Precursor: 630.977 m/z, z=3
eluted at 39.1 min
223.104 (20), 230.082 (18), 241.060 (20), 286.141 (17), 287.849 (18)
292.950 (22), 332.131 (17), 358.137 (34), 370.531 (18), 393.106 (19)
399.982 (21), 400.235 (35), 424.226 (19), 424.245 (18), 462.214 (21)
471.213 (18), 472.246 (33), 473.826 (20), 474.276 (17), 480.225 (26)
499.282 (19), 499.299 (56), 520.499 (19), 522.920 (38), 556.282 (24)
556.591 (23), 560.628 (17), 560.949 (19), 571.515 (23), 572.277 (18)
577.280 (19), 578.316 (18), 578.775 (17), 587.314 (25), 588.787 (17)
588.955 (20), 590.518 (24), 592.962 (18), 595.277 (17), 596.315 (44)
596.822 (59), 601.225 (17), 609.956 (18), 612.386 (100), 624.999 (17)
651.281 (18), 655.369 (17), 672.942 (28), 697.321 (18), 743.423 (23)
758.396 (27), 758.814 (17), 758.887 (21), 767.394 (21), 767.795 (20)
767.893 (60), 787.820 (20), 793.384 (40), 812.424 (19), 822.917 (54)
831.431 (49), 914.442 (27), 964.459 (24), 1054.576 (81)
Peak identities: y3 +QPR 400.235, y4 +V 499.299, y5 +L 612.386, y6 +M 743.423, y9 +PDV 1054.576, y10²⁺ +H 596.315, y13²⁺ +ENV 767.394, y14²⁺ +Q 831.431, y15³⁺ +D 592.962, b2 +[Carbamidomethyl]-GD 230.082, b3 +Q 358.137, b5 +EN 601.225, y10-H2O²⁺ 587.314, y13-H2O²⁺ 758.396, y13-NH3²⁺ 758.887, y14-NH3²⁺ 822.917, internal ENVH 480.225, internal PDVML 556.282, y10²⁺ iso1 596.822
Peptide matches:
#1 [Carbamidomethyl]-GDQENVHPDVMLVQPR | likely

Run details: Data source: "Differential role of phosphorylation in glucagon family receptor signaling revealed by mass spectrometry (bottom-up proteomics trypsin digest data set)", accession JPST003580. The sample was taken from Homo sapiens. Experimental condition: strain: FreeStyle 293-F; material: cells; treatment: glucagon (1-29); dose: 1 µM; time: 10 min. Protease used: trypsin.